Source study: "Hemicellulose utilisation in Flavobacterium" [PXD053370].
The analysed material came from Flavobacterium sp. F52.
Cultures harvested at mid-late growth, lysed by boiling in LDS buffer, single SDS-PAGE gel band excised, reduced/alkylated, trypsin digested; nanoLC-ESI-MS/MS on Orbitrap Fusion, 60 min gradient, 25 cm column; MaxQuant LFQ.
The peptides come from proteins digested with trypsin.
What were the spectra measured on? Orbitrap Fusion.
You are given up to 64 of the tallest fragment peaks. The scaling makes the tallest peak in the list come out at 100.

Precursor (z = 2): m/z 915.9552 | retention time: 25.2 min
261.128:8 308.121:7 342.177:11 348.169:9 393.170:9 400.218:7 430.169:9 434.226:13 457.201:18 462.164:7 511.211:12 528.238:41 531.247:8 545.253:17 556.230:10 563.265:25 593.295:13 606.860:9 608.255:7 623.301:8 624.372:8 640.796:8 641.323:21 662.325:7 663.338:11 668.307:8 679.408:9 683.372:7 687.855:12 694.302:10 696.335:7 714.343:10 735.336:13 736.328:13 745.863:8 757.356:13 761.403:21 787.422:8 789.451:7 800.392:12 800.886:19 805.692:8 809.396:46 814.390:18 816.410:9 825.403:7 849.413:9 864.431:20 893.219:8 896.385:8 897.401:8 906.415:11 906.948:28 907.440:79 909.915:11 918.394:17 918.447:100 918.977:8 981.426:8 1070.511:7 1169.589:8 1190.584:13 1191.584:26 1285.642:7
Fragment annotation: y4 (434.226), y5 +E (563.265), y6 +V (662.325), y7 +V (761.403), y11 (1190.584), y13++ +AI (687.855), y15++ +QD (809.396), b3 +NVQ (342.177), b4 +D (457.201), b5 +A (528.238), b6 +I (641.323), b10 (1070.511), b11 +V (1169.589), b15++ (814.390), y5-H2O (545.253), y12-H2O (1285.642), y15-H2O++ (800.392), y15-NH3++ (800.886), b5-NH3 (511.211), p-H2O++ (906.948), p-NH3++ (907.440)
Candidate peptides: {"NVQDAIDEGKVVEETGK": "99%"}
Elemental formula: C76H127N21O31
Monoisotopic mass: 1829.9007 Da
From protein: Sulfate adenylyltransferase subunit 2 (cysD, A0A1G5AV49)
Residues: 89-105
Precursor neutral mass: 1829.896 Da
Residues whose order the peaks leave open: N1-V2, D7-K10, E14-T15, G16-K17